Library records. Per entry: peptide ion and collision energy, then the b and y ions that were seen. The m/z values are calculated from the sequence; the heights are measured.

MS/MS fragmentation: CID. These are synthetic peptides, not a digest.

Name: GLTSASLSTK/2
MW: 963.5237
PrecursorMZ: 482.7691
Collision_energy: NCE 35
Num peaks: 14
171.113 133 b2+
248.160 67 y2+
272.160 200 b3+
335.193 200 y3+
397.716 666 y8++
430.230 200 b5+
448.277 133 y4+
517.262 67 b6+
535.309 466 y5+
606.346 333 y6+
630.346 133 b7+
693.378 533 y7+
717.378 67 b8+
794.425 999 y8+

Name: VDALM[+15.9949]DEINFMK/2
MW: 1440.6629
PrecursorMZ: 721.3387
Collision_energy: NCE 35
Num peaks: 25
215.103 40 b2+
278.153 220 y2+
286.140 180 b3+
391.199 40 y6++
399.224 80 b4+
425.222 160 y3+
448.713 240 y7++
522.230 160 y8++
539.265 460 y4+
546.259 260 b5+
578.772 160 y9++
614.291 619 y10++
652.349 240 y5+
661.286 140 b6+
671.805 200 y11++
781.391 180 y6+
790.329 80 b7+
896.418 739 y7+
903.413 180 b8+
1017.456 120 b9+
1043.454 999 y8+
1156.538 180 y9+
1164.524 160 b10+
1227.575 140 y10+
1295.565 220 b11+

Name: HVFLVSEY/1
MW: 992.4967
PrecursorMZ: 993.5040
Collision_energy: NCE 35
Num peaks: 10
311.124 10 y2+
384.203 90 b3+
398.156 50 y3+
497.224 380 y4+
596.355 969 b5+
610.308 20 y5+
683.388 290 b6+
757.377 160 y6+
812.430 999 b7+
856.445 10 y7+